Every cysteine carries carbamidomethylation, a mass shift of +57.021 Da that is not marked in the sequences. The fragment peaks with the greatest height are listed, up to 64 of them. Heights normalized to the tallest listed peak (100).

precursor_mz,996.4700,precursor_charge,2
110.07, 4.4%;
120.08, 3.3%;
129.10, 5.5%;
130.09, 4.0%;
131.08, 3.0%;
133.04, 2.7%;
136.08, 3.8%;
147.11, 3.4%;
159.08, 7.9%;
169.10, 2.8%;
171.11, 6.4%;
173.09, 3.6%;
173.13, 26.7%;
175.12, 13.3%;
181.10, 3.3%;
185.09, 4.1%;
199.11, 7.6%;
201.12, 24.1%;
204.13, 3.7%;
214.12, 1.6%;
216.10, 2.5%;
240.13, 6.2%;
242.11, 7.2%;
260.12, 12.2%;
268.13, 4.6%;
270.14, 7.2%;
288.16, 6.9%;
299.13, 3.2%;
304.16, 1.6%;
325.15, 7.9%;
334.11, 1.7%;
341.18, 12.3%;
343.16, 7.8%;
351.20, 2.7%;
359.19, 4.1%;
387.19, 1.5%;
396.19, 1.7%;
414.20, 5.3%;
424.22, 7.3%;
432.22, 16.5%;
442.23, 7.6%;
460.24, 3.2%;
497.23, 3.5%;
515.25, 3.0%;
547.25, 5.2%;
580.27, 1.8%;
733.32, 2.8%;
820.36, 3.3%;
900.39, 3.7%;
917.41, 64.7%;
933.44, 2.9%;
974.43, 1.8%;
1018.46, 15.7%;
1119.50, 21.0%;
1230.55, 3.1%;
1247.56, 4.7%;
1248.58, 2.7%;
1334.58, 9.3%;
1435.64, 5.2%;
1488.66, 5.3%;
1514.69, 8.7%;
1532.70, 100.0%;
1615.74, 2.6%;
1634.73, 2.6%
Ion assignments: {"y13": 1532.70, "y7": 917.41, "a2": 173.13, "b2": 201.12, "y9": 1119.50, "y3": 432.22, "y8": 1018.46, "y1": 175.12, "b4-H2O": 341.18, "internal-SAT": 260.12, "y11": 1334.58, "y13-H2O": 1514.69, "internal-SA": 159.08, "internal-TP": 199.11, "b5-H2O": 442.23, "internal-SAT-H2O": 242.11, "b3-H2O": 270.14, "b3": 288.16, "internal-TP-CO": 171.11, "internal-PTSQ": 414.20, "y4": 547.25, "y12": 1435.64, "y10": 1247.56, "b4": 359.19, "internal-PS": 185.09, "internal-AT": 173.09, "internal-TP-H2O": 181.10, "y6": 820.36, "b5": 460.24, "internal-PTSQT": 515.25, "internal-SA-CO": 131.08, "y5": 733.32, "y14-H2O": 1615.74, "internal-SQ": 216.10, "y2": 304.16, "internal-TPTS": 387.19}
What it could be: {"TVSATPTSQTTPSWDQER": "99%"}
Modifications: none
Precursor error: +1.1 ppm
Intensity explained: 80%
Bonds covered: 16 of 17
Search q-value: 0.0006
Observed mass: 1990.925 Da
Order not fixed by the main ion series: T1-V2

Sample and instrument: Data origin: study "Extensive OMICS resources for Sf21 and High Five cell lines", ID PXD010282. The study's record names Spodoptera frugiperda and Trichoplusia ni. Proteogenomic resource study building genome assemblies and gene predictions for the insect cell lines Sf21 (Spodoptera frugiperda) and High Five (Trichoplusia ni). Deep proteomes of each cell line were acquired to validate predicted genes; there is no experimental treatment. Sample conditions: strain: Sf21; material: cells; extract: tryptic peptides, high pH reversed-phase prefractionated; method: MaxQuant Andromeda peak list, HCD FTMS. enzyme=trypsin. Note that fragments of known charge are reported as if singly charged.